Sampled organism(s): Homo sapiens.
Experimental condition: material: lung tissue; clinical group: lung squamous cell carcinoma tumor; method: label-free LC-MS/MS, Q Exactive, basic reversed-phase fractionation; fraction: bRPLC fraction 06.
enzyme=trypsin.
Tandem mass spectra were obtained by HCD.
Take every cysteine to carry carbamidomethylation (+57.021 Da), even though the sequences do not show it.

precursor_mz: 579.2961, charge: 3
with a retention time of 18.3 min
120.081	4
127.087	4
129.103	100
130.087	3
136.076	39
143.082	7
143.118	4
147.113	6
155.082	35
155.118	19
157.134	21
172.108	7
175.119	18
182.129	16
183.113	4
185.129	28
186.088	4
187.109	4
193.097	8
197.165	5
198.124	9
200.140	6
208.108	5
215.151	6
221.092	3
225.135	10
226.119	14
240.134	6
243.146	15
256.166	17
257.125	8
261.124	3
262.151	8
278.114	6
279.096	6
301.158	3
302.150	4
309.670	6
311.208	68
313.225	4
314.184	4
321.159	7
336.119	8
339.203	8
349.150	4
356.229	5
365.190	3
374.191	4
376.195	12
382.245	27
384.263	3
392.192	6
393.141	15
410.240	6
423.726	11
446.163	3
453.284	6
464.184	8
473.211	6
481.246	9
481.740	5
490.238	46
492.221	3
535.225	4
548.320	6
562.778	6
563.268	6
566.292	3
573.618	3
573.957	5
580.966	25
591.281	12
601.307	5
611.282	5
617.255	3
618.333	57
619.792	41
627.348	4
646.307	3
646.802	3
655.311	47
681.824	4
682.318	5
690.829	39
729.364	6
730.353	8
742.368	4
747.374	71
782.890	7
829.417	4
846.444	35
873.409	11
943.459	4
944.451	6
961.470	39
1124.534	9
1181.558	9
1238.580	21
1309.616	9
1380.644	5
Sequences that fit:
1. (+43.01)-KALAAGGYDVEKNNSR 99%
Molecular formula: C72H118N24O26
Calculated monoisotopic mass: 1734.8649 Da
Matched intensity: 65%
Bond coverage: 15 of 15
Source protein: Histone H1.5 (H1-5, P16401)
Location: 67-82
Protein's organism: Homo sapiens
Precursor neutral mass: 1734.866 Da
Order not fixed by the main ion series: none
Explained peaks: Y immonium 136.076, int(AA) 143.082, int(AL-CO) 157.134, b1 172.108, y1 175.119, int(AL) 185.129, int(AGG) 186.088, int(GY-CO) 193.097, a2 215.151, int(GY) 221.092, b2-H2O 225.135, b2-NH3 226.119, b2 243.146, int(ALA) 256.166, int(AAGG) 257.125, y2 262.151, int(GGY) 278.114, int(YD) 279.096, y5-NH3++ 301.158, y5++ 309.670, int(GYD) 336.119, b3-NH3 339.203, int(AGGY) 349.150, b3 356.229, y6-H2O++ 365.190, y6++ 374.191, y3 376.195, int(GGYD) 393.141, b4-NH3 410.240, y7++ 423.726, y4-NH3 473.211, y4 490.238, p-NH3+++ 573.618, p-NH3+++ isotope 573.957, y10++ 591.281, y5-NH3 601.307, y11-NH3++ 611.282, y5 618.333, y11++ 619.792, y12-H2O++ 646.307, y12-NH3++ 646.802, y12++ 655.311, y13-H2O++ 681.824, y13-NH3++ 682.318, y13++ 690.829, y6-H2O 729.364, y6-NH3 730.353, y6 747.374, y15++ 782.890, y7-NH3 829.417, y7 846.444, b9-NH3 873.409, y8-H2O 943.459, y8-NH3 944.451, y8 961.470, y9 1124.534, y10 1181.558, y11 1238.580, y12 1309.616, y13 1380.644